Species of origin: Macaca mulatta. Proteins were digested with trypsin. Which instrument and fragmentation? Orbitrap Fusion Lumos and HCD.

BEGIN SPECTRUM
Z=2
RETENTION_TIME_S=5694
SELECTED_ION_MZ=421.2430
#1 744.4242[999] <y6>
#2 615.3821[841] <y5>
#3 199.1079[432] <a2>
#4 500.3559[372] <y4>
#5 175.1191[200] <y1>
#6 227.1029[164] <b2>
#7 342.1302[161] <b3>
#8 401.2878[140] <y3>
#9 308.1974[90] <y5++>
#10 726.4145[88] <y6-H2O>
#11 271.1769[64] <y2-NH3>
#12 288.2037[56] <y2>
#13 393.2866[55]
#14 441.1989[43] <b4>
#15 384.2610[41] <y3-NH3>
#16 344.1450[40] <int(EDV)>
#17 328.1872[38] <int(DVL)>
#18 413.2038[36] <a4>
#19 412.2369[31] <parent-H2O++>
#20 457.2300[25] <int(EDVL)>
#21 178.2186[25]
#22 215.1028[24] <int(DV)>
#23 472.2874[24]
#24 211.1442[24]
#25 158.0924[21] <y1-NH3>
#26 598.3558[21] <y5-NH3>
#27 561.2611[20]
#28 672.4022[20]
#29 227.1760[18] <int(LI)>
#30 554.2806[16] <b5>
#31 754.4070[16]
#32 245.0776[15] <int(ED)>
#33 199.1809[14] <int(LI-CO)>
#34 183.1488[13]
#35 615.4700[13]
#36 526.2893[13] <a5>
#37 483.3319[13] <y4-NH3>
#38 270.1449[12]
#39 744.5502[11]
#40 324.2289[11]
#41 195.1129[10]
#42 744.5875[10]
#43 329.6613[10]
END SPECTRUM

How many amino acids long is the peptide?
It has 7 residues.

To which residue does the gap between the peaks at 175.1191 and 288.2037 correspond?
Peak-to-peak difference 113.0846; matches leucine or isoleucine (L/I), residue mass 113.0841.

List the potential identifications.
1. PEDVLIR, 99%

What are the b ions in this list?
b2, b3, b4 and b5.

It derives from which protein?
Ig-like domain-containing protein (H9H2V9), residues 257 to 263; it is shared, with other genes numbering 2.

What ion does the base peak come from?
m/z 744.4242 = y6; the last 6 residues (EDVLIR), charge 1+.

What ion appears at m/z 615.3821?
m/z 615.3821 is y5: the last 5 residues (DVLIR), charge 1+.